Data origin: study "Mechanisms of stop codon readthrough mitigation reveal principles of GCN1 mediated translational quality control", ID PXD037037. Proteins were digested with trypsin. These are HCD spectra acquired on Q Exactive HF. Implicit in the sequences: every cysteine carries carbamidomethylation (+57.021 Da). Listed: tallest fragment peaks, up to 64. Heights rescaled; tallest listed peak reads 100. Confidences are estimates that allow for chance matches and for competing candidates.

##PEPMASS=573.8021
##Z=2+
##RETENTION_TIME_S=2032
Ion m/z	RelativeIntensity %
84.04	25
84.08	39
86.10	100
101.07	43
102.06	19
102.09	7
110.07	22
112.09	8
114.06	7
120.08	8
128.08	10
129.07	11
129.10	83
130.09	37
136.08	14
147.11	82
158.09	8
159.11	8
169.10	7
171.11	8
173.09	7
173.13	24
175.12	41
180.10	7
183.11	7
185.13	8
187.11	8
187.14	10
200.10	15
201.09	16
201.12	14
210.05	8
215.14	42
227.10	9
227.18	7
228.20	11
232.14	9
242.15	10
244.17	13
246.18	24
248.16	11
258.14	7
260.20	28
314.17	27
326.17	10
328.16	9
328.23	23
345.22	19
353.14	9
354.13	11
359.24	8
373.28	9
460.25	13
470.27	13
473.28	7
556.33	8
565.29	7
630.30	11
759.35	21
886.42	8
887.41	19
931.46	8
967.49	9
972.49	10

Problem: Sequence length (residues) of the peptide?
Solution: A total of 9 residues.

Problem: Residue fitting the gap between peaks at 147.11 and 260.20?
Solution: Observed 113.09, residue mass 113.08, matched to leucine or isoleucine (L/I).

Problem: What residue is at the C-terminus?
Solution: Lysine, written K.

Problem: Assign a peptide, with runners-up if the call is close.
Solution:
1) RAEICEQLK: 98%

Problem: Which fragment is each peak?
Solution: 147.11 = y1, 260.20 = y2, 470.27 = b4, 630.30 = b5, 759.35 = b6, 887.41 = b7, 129.10 = y1-H2O, 130.09 = y1-NH3, 972.49 = y8-H2O, 565.29 = p-NH3++, 314.17 = AEI internal, 84.04 = imm. E-H2O, 84.08 = imm. K-NH3, 86.10 = imm. L/I, 101.07 = imm. Q, 102.06 = imm. E, 112.09 = imm. R-NH3